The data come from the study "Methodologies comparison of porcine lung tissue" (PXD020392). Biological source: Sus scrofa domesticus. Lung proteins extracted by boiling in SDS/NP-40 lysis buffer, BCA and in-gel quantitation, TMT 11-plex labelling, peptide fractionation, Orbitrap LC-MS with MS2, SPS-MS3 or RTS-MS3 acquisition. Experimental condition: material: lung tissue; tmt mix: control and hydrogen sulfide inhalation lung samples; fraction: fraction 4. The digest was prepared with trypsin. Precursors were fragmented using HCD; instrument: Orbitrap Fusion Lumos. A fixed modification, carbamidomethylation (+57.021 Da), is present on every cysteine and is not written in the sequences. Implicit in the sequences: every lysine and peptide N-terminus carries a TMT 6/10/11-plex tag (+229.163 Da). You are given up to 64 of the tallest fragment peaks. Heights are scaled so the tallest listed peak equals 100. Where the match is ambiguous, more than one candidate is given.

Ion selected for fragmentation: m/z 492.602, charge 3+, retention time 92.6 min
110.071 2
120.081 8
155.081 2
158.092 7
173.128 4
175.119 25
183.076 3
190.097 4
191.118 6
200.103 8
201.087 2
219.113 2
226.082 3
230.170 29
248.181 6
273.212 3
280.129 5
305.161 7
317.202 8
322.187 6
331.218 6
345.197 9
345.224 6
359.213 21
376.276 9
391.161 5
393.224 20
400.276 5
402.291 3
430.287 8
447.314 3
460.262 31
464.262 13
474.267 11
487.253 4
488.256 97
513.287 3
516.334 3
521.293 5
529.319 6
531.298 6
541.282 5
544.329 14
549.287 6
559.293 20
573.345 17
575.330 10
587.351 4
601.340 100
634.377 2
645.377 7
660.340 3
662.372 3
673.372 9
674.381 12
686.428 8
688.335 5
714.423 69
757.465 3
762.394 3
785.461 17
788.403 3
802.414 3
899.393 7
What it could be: {"SLNEESIEAVR": "99%"}
Modifications: only the fixed ones
Molecular formula: C59[13C]4H107N16[15N]O23
Calculated monoisotopic mass: 1474.7830 Da
Bond coverage: 9 of 10
Observed mass: 1474.784 Da
Residues the ladder does not order: A9-V10
Annotated peaks: y(1)-NH3 at 158.092 | y(1) at 175.119 | tag ion at 230.170 | b(1) at 317.202 | y(3) at 345.224 | a(2) at 402.291 | b(2) at 430.287 | y(4) at 474.267 | a(3) at 516.334 | b(3) at 544.329 | y(5) at 587.351 | a(4) at 645.377 | b(4) at 673.372 | y(6) at 674.381 | b(5) at 802.414